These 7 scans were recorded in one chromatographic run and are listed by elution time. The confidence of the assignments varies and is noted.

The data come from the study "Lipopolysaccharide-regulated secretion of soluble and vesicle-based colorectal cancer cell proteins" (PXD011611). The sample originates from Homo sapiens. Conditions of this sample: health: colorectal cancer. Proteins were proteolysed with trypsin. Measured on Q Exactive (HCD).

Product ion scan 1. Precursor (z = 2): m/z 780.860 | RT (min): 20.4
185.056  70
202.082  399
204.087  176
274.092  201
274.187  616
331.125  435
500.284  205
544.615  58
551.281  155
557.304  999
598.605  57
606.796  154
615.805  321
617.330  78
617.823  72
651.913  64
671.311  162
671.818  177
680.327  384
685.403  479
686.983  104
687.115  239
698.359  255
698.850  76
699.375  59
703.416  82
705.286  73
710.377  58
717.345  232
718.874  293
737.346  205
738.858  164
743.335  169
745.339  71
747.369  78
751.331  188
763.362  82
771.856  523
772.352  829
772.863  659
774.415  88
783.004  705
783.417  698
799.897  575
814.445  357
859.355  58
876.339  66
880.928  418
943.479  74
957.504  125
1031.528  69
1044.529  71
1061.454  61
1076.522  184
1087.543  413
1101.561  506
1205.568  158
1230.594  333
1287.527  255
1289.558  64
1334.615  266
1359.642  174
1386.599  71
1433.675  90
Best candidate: SNEEGSE[+14.0157]EKGPEVR
Probability: 90%
Next best: n/a
Ion assignments: 185.06 -> b(2)-NH3 | 202.08 -> b(2) | 274.19 -> y(2) | 331.13 -> b(3) | 500.28 -> y(4) | 551.28 -> y(10)++ | 557.30 -> y(5) | 606.80 -> y(11)-H2O++ | 615.81 -> y(11)++ | 671.31 -> y(12)-H2O++ | 671.82 -> y(12)-NH3++ | 680.33 -> y(12)++ | 685.40 -> y(6) | 737.35 -> y(13)++ | 771.86 -> prec-H2O++ | 772.35 -> prec-NH3++ | 814.45 -> y(7) | 957.50 -> y(8) | 1044.53 -> y(9) | 1061.45 -> b(10) | 1101.56 -> y(10) | 1230.59 -> y(11) | 1287.53 -> b(12) | 1359.64 -> y(12) | 1386.60 -> b(13)

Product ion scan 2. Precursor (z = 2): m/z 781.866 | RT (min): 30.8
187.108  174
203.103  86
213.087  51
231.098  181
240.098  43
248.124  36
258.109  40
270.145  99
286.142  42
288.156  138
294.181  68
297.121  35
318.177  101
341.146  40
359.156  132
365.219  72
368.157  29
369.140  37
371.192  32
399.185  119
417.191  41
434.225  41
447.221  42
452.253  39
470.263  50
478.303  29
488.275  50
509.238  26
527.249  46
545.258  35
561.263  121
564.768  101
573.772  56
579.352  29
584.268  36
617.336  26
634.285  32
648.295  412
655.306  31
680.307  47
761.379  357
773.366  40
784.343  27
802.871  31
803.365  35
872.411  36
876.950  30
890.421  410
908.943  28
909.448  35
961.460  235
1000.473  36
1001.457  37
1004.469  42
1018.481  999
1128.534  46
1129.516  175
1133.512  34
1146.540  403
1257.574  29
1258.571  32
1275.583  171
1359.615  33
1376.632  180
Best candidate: SVTEQGAELSNEE[+14.0157]R
Probability: 85%
Next best: anything else, 15%
Ion assignments: 187.11 -> b(2) | 203.10 -> int(TE-CO) | 213.09 -> int(TE-H2O) | 231.10 -> int(TE) | 240.10 -> int(EQ-H2O) | 258.11 -> int(EQ) | 270.15 -> b(3)-H2O | 288.16 -> b(3) | 318.18 -> y(2) | 341.15 -> int(TEQ-H2O) | 359.16 -> int(TEQ) | 371.19 -> int(GAEL) | 399.19 -> b(4)-H2O | 447.22 -> y(3) | 527.25 -> b(5)-H2O | 545.26 -> b(5) | 561.26 -> y(4) | 564.77 -> y(10)-H2O++ | 573.77 -> y(10)++ | 584.27 -> b(6)-H2O | 648.30 -> y(5) | 655.31 -> b(7)-H2O | 680.31 -> y(12)-NH3++ | 761.38 -> y(6) | 784.34 -> b(8)-H2O | 872.41 -> y(7)-H2O | 890.42 -> y(7) | 961.46 -> y(8) | 1000.47 -> y(9)-H2O | 1001.46 -> y(9)-NH3 | 1018.48 -> y(9) | 1128.53 -> y(10)-H2O | 1129.52 -> y(10)-NH3 | 1146.54 -> y(10) | 1257.57 -> y(11)-H2O | 1258.57 -> y(11)-H2O 13C | 1275.58 -> y(11) | 1359.62 -> y(12)-NH3 | 1376.63 -> y(12)

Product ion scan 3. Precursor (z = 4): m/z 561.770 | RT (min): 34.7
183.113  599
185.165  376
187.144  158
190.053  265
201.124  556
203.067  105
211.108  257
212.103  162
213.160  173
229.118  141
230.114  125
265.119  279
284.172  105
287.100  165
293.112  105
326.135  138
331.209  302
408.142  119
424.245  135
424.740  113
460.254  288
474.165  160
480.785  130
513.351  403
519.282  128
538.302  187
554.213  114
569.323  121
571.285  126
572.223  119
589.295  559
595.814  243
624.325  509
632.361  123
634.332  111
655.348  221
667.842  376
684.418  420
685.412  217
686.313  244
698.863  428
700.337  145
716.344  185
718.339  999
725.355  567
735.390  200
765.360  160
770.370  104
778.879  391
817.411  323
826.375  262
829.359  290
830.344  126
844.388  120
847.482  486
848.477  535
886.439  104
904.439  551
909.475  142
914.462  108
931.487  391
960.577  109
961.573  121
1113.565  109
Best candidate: NGDPSTLC[+57.0215]SGDSSRPALLEHK picked at isotope +3
Probability: 80%
Next best: N[+0.9840]GDPSTLC[+57.0215]SGDSSRPALLEHK picked at isotope +2, 10%
Ion assignments, assuming the first: 284.17 -> y(2) | 287.10 -> b(3) | 569.32 -> y(10)++ | 655.35 -> y(12)++ | 698.86 -> y(13)++ | 770.37 -> y(14)-NH3++ | 778.88 -> y(14)++

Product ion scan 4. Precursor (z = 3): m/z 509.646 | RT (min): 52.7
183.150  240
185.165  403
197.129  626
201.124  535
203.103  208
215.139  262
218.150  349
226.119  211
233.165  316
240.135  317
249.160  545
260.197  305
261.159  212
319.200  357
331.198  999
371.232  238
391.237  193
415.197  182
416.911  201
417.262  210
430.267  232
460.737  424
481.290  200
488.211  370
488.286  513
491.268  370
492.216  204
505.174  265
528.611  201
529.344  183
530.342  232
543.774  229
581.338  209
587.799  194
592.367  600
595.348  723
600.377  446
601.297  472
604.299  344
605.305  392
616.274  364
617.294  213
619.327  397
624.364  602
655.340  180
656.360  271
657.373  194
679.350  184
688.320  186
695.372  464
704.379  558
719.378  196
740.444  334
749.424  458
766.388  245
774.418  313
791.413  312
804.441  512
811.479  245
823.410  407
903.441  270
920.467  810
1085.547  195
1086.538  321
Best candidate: VPPPPPIARAVVPSK picked at isotope +2
Probability: 60%
Next best: anything else, 40%
Ion assignments: 197.13 -> b(2) | 331.20 -> y(3) | 391.24 -> b(4) | 430.27 -> y(4) | 488.29 -> b(5) | 529.34 -> y(5) | 600.38 -> y(6)

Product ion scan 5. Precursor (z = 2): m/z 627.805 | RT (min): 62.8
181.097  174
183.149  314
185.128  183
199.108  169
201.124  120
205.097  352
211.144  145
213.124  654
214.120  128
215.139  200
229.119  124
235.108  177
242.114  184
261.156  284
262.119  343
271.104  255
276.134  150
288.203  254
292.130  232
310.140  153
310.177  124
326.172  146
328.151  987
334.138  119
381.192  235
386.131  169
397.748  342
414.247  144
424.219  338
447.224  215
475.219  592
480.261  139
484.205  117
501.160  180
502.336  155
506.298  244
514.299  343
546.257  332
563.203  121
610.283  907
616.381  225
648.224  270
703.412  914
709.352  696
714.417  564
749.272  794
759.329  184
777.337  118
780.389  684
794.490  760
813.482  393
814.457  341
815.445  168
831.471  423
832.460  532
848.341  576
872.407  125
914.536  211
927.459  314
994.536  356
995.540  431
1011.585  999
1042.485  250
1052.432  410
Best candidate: [+27.9949]-ALDFAVGEYNK
Probability: 85%
Next best: anything else, 15%
Ion assignments: 185.13 -> a(2) | 213.12 -> b(2) | 261.16 -> y(2) | 310.14 -> b(3)-H2O | 328.15 -> b(3) | 334.14 -> int(DFA) | 424.22 -> y(3) | 447.22 -> a(4) | 475.22 -> b(4) | 546.26 -> b(5) | 610.28 -> y(5) | 709.35 -> y(6) | 780.39 -> y(7) | 927.46 -> y(8) | 1042.49 -> y(9)

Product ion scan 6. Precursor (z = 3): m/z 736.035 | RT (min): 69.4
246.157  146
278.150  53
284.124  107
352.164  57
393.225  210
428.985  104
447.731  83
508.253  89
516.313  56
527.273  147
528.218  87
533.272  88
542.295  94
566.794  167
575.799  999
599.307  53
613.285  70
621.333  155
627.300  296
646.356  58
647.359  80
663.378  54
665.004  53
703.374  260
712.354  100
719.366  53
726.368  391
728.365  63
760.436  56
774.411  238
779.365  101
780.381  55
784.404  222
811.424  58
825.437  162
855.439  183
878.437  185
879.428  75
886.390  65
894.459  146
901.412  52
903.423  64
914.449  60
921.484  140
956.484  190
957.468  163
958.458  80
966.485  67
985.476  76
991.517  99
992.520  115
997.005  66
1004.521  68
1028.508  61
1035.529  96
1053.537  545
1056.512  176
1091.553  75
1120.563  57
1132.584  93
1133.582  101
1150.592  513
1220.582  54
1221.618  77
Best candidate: no confident match

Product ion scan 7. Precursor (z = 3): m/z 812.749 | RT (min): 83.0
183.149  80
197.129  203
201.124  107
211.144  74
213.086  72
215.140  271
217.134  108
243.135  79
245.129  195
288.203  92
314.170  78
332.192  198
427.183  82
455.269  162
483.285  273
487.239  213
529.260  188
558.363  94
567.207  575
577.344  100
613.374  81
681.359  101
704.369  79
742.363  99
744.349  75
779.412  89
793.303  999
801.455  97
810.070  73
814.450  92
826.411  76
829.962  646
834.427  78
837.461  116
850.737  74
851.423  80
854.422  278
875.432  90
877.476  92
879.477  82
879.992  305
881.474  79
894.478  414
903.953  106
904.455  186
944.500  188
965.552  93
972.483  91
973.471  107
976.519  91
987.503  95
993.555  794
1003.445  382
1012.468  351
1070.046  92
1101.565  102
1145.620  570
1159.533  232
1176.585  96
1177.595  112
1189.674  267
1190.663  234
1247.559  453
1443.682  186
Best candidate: AVVHGILM[+15.9949]GVPVPFPIPEPDGC[+47.9847]K
Probability: 35%
Next best: anything else, 65%
Ion assignments: 567.21 -> y(5) | 577.34 -> b(6) | 681.36 -> int(PFPIPE) | 793.30 -> y(7) | 837.46 -> b(8) | 894.48 -> b(9) | 965.55 -> a(10) | 993.56 -> b(10) | 1003.45 -> y(9) | 1189.67 -> b(12) | 1247.56 -> y(11) | 1443.68 -> y(13)